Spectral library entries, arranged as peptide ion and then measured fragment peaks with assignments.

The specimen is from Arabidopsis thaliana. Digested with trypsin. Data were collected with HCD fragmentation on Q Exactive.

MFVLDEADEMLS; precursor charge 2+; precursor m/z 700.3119
101.071 7
102.055 21 imm E
102.872 4
104.053 100 imm M
106.050 8 y1
114.252 3
120.081 26 imm F
129.102 28
130.050 23
132.102 23
133.086 24
134.422 4
140.397 5
141.102 5
143.119 7
147.077 42
155.082 8
157.134 25
159.078 5
159.092 6
167.082 5
169.097 10
170.045 9
171.113 21
173.128 13
173.418 34
173.438 68
179.482 5
183.149 33
185.129 20
185.165 8
186.088 6
187.071 32
197.129 6
201.124 27 y2-18
204.098 50
206.100 8
211.144 23
212.103 7
213.160 10
215.138 9
217.137 22
219.133 59 y2
229.119 8
229.155 7
243.134 12
244.388 6
245.077 56
245.132 12
246.445 6
251.122 85 a2
256.127 6
258.110 9
261.093 7
279.117 81 b2
283.143 8
284.125 19
284.197 25
286.142 6
297.386 6
312.192 7
315.144 8
316.115 34 internal-DEA
328.185 10 internal-VLD
369.216 7
374.170 6
374.300 6
376.117 22 internal-DEM
378.184 66 b3
387.226 12
401.288 8
431.144 8 internal-DEAD
439.224 7
444.187 8
447.152 10 internal-ADEM
491.269 13 b4
525.283 11
542.178 6
544.225 24
557.269 10
560.175 7
606.304 24
622.252 12
623.371 7
654.325 9
670.334 11
691.225 8
735.337 10 b6
757.371 9
767.413 8
804.308 7
806.382 10 b7
903.376 9
921.405 33 b8
944.538 7
973.524 7
974.529 8
1050.446 8 b9
1126.978 7
1345.875 7
Estimated confidence: 99%

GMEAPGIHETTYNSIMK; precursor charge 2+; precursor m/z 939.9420
102.055 5 imm E
104.053 9 imm M
110.071 20 imm H
113.071 42
127.087 73
129.103 71 y1-18
130.086 20 y1-17
136.076 5 imm Y
137.672 4
143.759 4
144.114 31
147.113 54 y1
148.259 4
155.081 21
158.179 5
161.075 61 a2
173.092 8
173.430 57
183.075 4
187.144 75
189.070 67 b2
201.088 9
212.103 5
215.140 32
226.119 6 internal-APG
227.102 5
232.165 10
251.154 5
258.147 6
260.143 5 y2-18
261.093 4
267.108 8
268.166 8 internal-PGI
276.154 6
278.153 87 y2
297.157 6
302.136 7
318.113 86 b3
341.146 22
347.194 11
351.199 7
361.154 5 a4
367.053 5
369.215 25
386.240 38
389.149 19 b4
391.239 9 y3
405.227 9 internal-PGIH
412.180 6
424.183 7
442.193 8
448.243 43
478.273 20 y4
507.240 5
519.277 36
525.231 6
534.268 11 internal-PGIHE
537.269 7
541.752 18
550.752 9
585.280 6
590.317 57
592.315 10 y5
612.292 49 y10^2+
628.311 6 a7
635.317 6 internal-PGIHET
656.318 9 b7
697.342 8 y12^2+
705.343 56
735.822 8 b14-18^2+
736.357 10
736.871 7 y13-18^2+
745.873 100 y13^2+
755.377 7 y6
781.390 36 y14^2+
789.355 7
793.367 22 b8
804.413 35
811.403 28
815.363 7
824.396 7
856.428 7 y7
875.453 49
918.446 7
957.461 32 y8
1004.490 28
1082.475 6
1086.517 27 y9
1105.537 32
1206.585 34
1223.583 29 y10
1255.344 5
1307.627 19
1309.458 6
Estimated confidence: 99%

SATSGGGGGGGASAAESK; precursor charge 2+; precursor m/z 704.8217
129.103 18 y1-18
130.086 8 y1-17
131.082 61 a2
143.082 13 internal-AA
145.061 9 internal-SG
147.113 23 y1
159.077 86 b2
161.093 21 internal-TS-28
171.077 45 internal-TS-18
173.092 12 internal-AT
173.427 14
175.119 11
184.072 9 internal-SGG-18
189.087 23 internal-TS
198.087 9
201.087 7 internal-AE
202.083 10 internal-SGG
210.088 8
214.083 6
214.119 18
215.103 18
216.134 12 y2-18
228.099 27
229.094 11 internal-GGGG
232.131 7 a3
234.145 92 y2
241.094 9
242.114 49 b3-18
244.166 10
259.104 9 internal-SGGG
260.125 51 b3
267.110 8
284.122 11
285.120 17
286.117 11
298.114 10
301.152 8 internal-ASAA
303.131 11 internal-TSGG
311.135 18
312.132 7
324.132 8
329.146 49 b4-18
341.147 9
342.142 17
345.178 31 y3-18
355.135 12
363.188 36 y3
368.158 17
369.153 7
382.145 7
386.167 20 b5-18
399.161 15
412.161 7
425.179 13
434.226 63 y4
443.189 16 b6-18
453.186 8
456.187 8
461.201 7 b6
469.183 7
482.197 10
500.214 13 b7-18
503.231 9 y13^2+
505.263 48 y5
522.739 9 y14-18^2+
531.743 18 y14^2+
540.214 13
557.238 8 b8-18
566.255 19 y15-18^2+
574.281 8 y6-18
575.260 18 y15^2+
592.296 79 y6
594.767 8
600.369 7
607.777 11
611.253 6
616.778 24 y16-18^2+
625.785 14 y16^2+
652.294 8 y17-18^2+
663.332 28 y7
682.293 11
686.356 11
686.805 7
687.348 25
688.320 9
695.816 16 precursor-18^2+
698.288 7
720.356 52 y8
777.375 65 y9
799.339 7 b12-18
834.398 79 y10
891.420 82 y11
916.380 7
930.427 8 y12-18
948.440 92 y12
1005.462 89 y13
1044.469 7 y14-18
1062.483 100 y14
1131.506 7 y15-18
1149.512 42 y15
Estimated confidence: 99%

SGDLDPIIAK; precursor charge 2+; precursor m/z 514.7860
110.071 11
117.066 22 a2
120.081 39
127.050 4 b2-18
129.103 25 y1-18
130.086 11 y1-17
136.076 77
141.102 4
143.118 9
145.061 42 b2
147.113 25 y1
155.081 4
155.118 4
157.097 4
157.134 62
169.097 11
173.056 6
173.129 20
173.419 8
173.437 14
175.119 30
183.113 11
183.149 44
185.092 13
185.128 23
185.165 12
187.108 16
188.103 10
193.097 16
197.129 8
200.140 37 y2-18
201.124 34 y2-17
207.113 10
211.144 36
213.160 11
215.103 12
215.139 9
217.154 4
218.150 24 y2
221.093 4
223.108 4
228.134 18
229.119 13
229.155 78
235.109 7
242.150 4
258.146 4
260.088 74 b3
260.197 4
262.141 15
266.150 4
282.180 6
286.139 4 internal-GDL
288.202 4
298.177 32
299.173 12
300.191 4
316.115 6
324.229 16 internal-PII
326.172 22 internal-LDP
331.234 27 y3
361.196 8
369.252 13
375.117 4
395.267 7 internal-PIIA
397.246 12
401.239 10
425.204 4
439.255 10 internal-LDPI
482.226 24
488.200 4 b5
530.332 10
538.260 9
541.372 100 y5
556.265 4
557.308 7
589.334 4
595.308 15
618.319 14
629.391 14
646.346 4
651.336 4
656.398 36 y6
679.377 7
682.343 33
694.292 9
731.406 25
769.488 18 y7
802.445 43
808.426 7
815.468 25
818.423 7
819.387 14
845.405 41
864.393 9
884.512 12 y8
925.505 9
930.488 26
932.468 4
941.541 7 y9
Estimated confidence: 99%